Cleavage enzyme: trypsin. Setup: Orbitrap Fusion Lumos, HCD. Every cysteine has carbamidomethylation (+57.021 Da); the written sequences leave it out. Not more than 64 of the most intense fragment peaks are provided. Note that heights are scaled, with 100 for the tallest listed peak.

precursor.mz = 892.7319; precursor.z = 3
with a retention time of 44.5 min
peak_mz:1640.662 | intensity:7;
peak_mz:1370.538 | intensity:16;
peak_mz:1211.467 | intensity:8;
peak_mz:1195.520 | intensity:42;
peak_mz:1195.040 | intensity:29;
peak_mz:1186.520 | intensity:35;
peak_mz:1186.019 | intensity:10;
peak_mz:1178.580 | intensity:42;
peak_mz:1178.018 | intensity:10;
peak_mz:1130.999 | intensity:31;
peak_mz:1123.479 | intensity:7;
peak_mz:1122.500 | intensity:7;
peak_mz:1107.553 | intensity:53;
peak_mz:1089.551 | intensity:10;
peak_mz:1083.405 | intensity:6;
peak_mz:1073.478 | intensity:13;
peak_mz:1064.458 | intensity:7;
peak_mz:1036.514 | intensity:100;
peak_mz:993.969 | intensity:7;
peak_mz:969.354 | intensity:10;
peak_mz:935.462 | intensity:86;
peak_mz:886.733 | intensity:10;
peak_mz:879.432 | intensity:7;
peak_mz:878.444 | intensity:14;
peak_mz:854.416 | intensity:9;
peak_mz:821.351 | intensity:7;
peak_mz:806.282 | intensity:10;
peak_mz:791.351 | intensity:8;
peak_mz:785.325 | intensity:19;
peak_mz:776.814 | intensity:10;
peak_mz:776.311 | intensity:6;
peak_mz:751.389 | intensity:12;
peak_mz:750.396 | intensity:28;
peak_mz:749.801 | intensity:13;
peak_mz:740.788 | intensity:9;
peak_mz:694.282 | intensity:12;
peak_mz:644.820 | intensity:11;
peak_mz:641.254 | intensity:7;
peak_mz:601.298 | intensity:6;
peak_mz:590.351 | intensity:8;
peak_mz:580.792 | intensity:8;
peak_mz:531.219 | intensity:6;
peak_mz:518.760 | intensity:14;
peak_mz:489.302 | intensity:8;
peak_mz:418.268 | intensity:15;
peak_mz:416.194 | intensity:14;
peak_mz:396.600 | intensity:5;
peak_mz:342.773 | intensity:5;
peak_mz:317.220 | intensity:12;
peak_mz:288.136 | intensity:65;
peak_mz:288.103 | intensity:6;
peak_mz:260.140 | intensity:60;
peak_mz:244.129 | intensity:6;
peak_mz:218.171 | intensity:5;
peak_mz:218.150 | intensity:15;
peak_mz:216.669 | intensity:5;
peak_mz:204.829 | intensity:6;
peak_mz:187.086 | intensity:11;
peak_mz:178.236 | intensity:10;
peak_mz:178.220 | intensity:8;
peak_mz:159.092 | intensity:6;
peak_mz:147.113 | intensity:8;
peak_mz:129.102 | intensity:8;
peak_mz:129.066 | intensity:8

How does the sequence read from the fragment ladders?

The precursor ion at m/z 892.7319 carries charge 3+, so its neutral mass is 2675.174 Da.

Here is the y series, read from the C-terminus and starting from water plus a proton (19.018):
y1 147.113: +128.095 = K
y2 218.150: +71.037 = A
y3 317.220: +99.070 = V
y4 418.268: +101.048 = T
y5 489.302: +71.034 = A
y6 590.351: +101.049 = T
y7 750.396: +160.045 = C(+57.02)
y8 878.444: +128.048 = Q
y9 935.462: +57.018 = G
y10 1036.514: +101.052 = T
y11 1107.553: +71.039 = A
y12 1178.580: +71.027 = A
The last y ion falls 1497.60 short of MH+, which corresponds to residues left unassigned

The b series is read from the N-terminus and starts from a proton (1.007):
b2 288.136: +287.129 = a gap consistent with M + R, or T + W
b3 416.194: +128.058 = Q
b4 531.219: +115.025 = D
b6 806.282: +275.063 = a gap consistent with C(+57.02) + D
b7 969.354: +163.072 = Y
b? 1370.538: +401.184 = residues left unassigned
b? 1640.662: +270.124 = residues left unassigned

The complement of y 1178.580 lies 128.07 from b 1370.538: Q

Together the steps give [287.129 Da]QD[275.063 Da]Y[401.184 Da]QAATGQCTATVAK, with each open stretch written as its mass.

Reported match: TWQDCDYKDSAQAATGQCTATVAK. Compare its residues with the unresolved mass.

Gap 287.129 -> TW (287.127)
Gap 275.063 -> C[Carbamidomethyl]D (275.058)
Gap 401.184 -> KDSA (401.191)
The peptide's calculated mass is 2675.159 Da.

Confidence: 99%
Peak labels: 129.102 (y(1)-H2O); 147.113 (y(1)); 159.092 (W immonium); 218.150 (y(2)); 244.129 (int KD); 260.140 (a(2)); 288.136 (b(2)); 317.220 (y(3)); 416.194 (b(3)); 418.268 (y(4)); 489.302 (y(5)); 518.760 (y(10)(2+)); 531.219 (b(4)); 580.792 (y(12)-H2O(2+)); 590.351 (y(6)); 641.254 (b(10)-H2O(2+)); 644.820 (y(13)-H2O(2+)); 740.788 (b(12)-H2O(2+)); 749.801 (b(12)(2+)); 750.396 (y(7)); 776.311 (b(13)-H2O(2+)); 776.814 (b(13)-NH3(2+)); 785.325 (b(13)(2+)); 806.282 (b(6)); 854.416 (y(17)(2+)); 878.444 (y(8)); 886.733 (precursor-H2O(3+)); 935.462 (y(9)); 969.354 (b(7)); 1036.514 (y(10)); 1064.458 (y(20)-H2O(2+)); 1073.478 (y(20)(2+)); 1089.551 (y(11)-H2O); 1107.553 (y(11)); 1122.500 (y(21)-NH3(2+)); 1130.999 (y(21)(2+)); 1178.580 (y(12)); 1186.019 (y(22)-H2O(2+)); 1186.520 (y(22)-NH3(2+)); 1195.040 (y(22)(2+)); 1370.538 (b(11)); 1640.662 (b(14))